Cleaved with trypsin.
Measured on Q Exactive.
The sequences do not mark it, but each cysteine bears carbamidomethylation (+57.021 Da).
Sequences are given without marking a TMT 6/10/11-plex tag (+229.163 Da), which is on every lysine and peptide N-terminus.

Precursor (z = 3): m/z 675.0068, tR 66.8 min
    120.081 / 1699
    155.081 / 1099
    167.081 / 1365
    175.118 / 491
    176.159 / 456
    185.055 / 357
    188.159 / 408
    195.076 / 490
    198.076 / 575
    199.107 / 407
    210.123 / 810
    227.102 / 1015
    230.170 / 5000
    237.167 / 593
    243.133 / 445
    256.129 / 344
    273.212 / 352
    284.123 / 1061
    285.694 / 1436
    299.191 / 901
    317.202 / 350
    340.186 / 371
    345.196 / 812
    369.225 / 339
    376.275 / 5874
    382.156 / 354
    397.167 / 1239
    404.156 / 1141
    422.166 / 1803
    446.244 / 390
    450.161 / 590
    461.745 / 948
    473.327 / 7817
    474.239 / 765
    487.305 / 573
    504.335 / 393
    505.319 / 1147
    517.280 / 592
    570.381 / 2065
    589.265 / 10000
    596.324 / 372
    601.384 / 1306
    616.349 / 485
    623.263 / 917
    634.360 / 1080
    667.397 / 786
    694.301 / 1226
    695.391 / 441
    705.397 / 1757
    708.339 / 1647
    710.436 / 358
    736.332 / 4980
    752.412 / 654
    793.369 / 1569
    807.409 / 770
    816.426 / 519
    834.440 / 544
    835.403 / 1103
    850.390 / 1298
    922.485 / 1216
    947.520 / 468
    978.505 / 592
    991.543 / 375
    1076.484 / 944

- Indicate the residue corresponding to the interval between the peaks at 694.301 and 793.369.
  The residue mass of valine (V) is 99.068, which matches the gap of 99.068.

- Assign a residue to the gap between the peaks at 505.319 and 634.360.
  Peak-to-peak difference 129.041; matches glutamate (E), residue mass 129.043.

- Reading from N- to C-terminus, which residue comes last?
  K (lysine).

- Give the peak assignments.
    376.275 y1
  505.319 y2
  634.360 y3
  705.397 y4
  834.440 y5
  947.520 y6
  397.167 b1
  623.263 b3
  694.301 b4
  793.369 b5
  850.390 b6
  1076.484 b8
  487.305 y2-H2O
  616.349 y3-H2O
  816.426 y5-H2O
  596.324 b4-H3PO4
  695.391 b5-H3PO4
  752.412 b6-H3PO4
  978.505 b8-H3PO4
  284.123 int(GPE)
  340.186 int(PEL)
  230.170 tag ion

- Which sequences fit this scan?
  S(ph)PEAVGPELEAEEK [almost certain, 99%]